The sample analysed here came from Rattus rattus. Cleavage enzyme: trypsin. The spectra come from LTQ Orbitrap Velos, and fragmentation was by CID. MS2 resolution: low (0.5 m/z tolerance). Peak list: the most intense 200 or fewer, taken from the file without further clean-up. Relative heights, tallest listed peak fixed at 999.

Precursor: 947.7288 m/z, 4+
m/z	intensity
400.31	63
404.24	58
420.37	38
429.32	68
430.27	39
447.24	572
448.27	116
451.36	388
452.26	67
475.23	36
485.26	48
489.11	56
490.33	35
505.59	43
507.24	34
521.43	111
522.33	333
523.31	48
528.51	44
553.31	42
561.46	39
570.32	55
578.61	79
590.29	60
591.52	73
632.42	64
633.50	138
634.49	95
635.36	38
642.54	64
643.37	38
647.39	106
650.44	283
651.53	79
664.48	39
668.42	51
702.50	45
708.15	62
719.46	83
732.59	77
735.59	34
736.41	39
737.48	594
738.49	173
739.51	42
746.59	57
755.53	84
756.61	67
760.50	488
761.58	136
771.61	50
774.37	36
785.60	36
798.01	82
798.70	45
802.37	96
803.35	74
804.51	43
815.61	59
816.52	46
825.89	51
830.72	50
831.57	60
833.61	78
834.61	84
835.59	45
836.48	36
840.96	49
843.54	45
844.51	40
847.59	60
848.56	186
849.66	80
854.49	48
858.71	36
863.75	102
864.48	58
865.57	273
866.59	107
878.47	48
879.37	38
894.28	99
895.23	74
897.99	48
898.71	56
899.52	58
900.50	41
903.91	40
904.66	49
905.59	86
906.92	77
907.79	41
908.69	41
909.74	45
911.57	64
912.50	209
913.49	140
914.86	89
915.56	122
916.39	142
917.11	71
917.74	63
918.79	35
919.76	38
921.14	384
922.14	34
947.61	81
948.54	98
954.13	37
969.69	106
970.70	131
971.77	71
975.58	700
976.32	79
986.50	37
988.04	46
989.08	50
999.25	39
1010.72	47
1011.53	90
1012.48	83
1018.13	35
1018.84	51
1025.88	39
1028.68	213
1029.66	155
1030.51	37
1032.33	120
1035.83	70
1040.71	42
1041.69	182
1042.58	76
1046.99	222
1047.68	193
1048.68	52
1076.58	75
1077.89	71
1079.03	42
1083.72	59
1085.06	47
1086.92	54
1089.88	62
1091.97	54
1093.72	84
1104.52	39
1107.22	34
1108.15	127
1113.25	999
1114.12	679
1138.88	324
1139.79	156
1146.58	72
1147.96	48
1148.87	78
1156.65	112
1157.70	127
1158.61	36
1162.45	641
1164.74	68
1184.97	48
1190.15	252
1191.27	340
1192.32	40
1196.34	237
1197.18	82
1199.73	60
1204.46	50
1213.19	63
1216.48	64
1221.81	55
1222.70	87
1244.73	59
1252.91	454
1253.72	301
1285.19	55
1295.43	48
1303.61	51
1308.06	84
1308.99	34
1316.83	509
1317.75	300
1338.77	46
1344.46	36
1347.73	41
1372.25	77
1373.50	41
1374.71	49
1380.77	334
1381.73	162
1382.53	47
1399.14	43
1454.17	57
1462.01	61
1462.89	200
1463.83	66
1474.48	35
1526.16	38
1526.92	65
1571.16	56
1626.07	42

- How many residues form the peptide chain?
  29 amino acid residues.

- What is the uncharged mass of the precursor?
  Neutral mass: 3786.886 Da; formula: (m/z − 1.00728) × 4.

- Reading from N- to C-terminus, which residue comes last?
  K, that is, lysine.

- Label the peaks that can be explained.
  y1 451.36 | y2 522.33 | y3 650.44 | y4 737.48 | y5 865.57 | y6 1028.68 | y7 1156.65 | y17(2+) 1157.70 | b1 404.24 | b3 590.29 | b4 647.39 | b5 760.50 | b7 970.70 | b8 1041.69 | b10 1199.73 | b17(2+) 1032.33 | b19(2+) 1138.88 | b20(2+) 1196.34 | b21(2+) 1252.91 | b22(2+) 1316.83 | b23(2+) 1380.77 | y4-18 719.46 | y5-17 848.56 | b15-18(2+) 915.56 | a2 447.24 | y12(2+) or y19(3+) 863.75 | y1 iso1 452.26 | y2 iso1 523.31 | y3 iso1 651.53 | y4 iso1 738.49 | b5 iso1 761.58 | y5-17 iso1 849.66 | y5 iso1 866.59 | b7 iso1 971.77 | y6 iso1 1029.66 | b8 iso1 1042.58

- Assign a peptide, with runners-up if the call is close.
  {"(itraq8)-VADGLPLAASM(ox)QEDEQSGRDLQQYQSQAK(itraq8)": "99%"}

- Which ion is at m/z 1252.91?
  The identity of the m/z 1252.91 peak is b21(2+): the first 21 residues (VADGLPLAASMQEDEQSGRDL), charge 2+.

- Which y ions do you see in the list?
  y1, y2, y3, y4, y5, y6, y7 and y17.

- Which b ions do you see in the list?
  b1, b3, b4, b5, b7, b8, b10, b17, b19, b20, b21, b22 and b23.